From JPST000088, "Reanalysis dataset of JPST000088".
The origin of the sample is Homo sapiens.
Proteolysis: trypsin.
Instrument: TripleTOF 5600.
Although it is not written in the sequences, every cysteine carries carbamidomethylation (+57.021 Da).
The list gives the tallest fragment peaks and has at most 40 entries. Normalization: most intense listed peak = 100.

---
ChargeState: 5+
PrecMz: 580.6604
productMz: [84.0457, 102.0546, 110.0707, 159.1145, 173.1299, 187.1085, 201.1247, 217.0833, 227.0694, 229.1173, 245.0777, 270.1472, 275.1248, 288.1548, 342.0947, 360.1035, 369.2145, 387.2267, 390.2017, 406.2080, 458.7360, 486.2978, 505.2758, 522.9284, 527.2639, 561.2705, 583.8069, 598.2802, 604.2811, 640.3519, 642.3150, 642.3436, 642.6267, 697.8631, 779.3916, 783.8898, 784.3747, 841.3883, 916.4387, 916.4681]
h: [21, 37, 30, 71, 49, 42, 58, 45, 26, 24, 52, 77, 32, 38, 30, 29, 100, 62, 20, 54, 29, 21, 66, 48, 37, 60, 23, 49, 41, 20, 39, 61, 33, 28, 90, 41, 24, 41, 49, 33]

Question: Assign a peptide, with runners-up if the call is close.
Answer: SVTVVEDDEDEDGDDLLHHHHVSGSR
Estimated confidence: 0.99

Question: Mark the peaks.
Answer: 84.0457 is immonium E-H2O, 102.0546 is immonium E, 110.0707 is immonium H, 159.1145 is a2, 173.1299 is internal VT-CO, 187.1085 is b2, 201.1247 is internal VT, 217.0833 is internal ED-CO, 227.0694 is internal ED-H2O, 245.0777 is internal ED, 270.1472 is b3-H2O, 288.1548 is b3, 369.2145 is b4-H2O, 387.2267 is b4, 390.2017 is y7 2+, 406.2080 is y4, 458.7360 is y8 2+, 486.2978 is b5, 505.2758 is y5, 522.9284 is y14 3+, 527.2639 is y9 2+, 561.2705 is y15 3+, 583.8069 is y10 2+, 604.2811 is y16 3+, 640.3519 is y11 2+, 642.3436 is y6, 642.6267 is y17 3+, 697.8631 is y12 2+, 779.3916 is y7, 783.8898 is y14 2+, 841.3883 is y15 2+, 916.4681 is y8

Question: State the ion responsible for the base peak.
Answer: The ion at m/z 369.2145 is b4-H2O, corresponding to the first 4 residues (SVTV), charge 1+ after loss of water.

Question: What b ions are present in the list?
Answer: b2, b3, b4 and b5.